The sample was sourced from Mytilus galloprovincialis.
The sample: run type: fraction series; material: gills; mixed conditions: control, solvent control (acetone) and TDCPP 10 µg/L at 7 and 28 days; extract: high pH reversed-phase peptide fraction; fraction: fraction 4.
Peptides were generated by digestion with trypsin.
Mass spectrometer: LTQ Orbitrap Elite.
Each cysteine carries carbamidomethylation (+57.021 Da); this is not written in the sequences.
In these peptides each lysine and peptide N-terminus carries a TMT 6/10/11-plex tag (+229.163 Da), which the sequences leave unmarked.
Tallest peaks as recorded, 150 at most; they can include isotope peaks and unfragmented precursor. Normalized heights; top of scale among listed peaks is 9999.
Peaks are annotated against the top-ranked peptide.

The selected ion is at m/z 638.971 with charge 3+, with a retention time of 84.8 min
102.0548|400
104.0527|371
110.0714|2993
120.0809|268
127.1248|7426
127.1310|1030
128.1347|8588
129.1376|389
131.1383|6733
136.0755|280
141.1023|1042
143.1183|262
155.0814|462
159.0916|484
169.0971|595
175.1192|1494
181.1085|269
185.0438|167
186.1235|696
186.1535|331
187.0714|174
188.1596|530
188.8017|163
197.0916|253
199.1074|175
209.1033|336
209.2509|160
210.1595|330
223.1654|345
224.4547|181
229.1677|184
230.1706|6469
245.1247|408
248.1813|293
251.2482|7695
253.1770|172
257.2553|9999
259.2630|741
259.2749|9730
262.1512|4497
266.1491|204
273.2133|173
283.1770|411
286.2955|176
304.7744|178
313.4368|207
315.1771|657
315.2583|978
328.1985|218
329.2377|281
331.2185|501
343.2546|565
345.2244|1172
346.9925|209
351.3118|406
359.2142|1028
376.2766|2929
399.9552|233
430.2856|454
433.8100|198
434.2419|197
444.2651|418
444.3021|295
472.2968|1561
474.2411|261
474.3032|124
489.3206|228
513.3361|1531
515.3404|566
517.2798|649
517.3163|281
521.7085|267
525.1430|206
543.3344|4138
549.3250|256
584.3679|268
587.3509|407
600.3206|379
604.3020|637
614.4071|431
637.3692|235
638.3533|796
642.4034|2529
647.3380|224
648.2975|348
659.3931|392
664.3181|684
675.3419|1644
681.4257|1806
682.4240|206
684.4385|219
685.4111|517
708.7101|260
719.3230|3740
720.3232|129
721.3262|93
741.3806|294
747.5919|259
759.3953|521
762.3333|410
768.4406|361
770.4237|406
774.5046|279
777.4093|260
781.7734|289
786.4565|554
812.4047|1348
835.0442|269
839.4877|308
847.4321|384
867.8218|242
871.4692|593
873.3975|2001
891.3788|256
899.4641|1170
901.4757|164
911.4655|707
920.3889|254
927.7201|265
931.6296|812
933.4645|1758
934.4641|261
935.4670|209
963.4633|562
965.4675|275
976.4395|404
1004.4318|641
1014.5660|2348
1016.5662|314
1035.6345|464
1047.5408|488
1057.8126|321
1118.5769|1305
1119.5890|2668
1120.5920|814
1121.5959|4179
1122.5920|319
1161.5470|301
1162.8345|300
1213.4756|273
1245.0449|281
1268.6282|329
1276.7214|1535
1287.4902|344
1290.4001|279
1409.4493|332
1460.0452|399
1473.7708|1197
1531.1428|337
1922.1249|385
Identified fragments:
175.1192 y1
345.2244 y3
517.2798 y5
675.3419 y7
812.4047 y8
911.4655 y9
329.2377 b1
444.2651 b2
604.3020 b3
719.3230 b4
873.3975 b6
1004.4318 b7
328.1985 y3-NH3
976.4395 a7
104.0527 imm M
110.0714 imm H
230.1706 tag ion
127.1248 reporter ion
127.1310 reporter ion
128.1347 reporter ion
129.1376 reporter ion
131.1383 reporter ion
720.3232 b4 iso1
721.3262 b4 iso2
Putative IDs:
1) VDCDPGMVHASGDGLR, 0.99
Modified residues: only the fixed ones
Molecular formula: C75[13C]4H128N23[15N]O27S2
Explained intensity: 33%
Bonds covered: 11 of 15
From protein: Calponin-homology (CH) domain-containing protein (MGAL_10B092334B, A0A8B6CEG0)
Location: 2509-2524
Residues the ladder does not order: P5-G6, A10-S11, G12-D13, G14-L15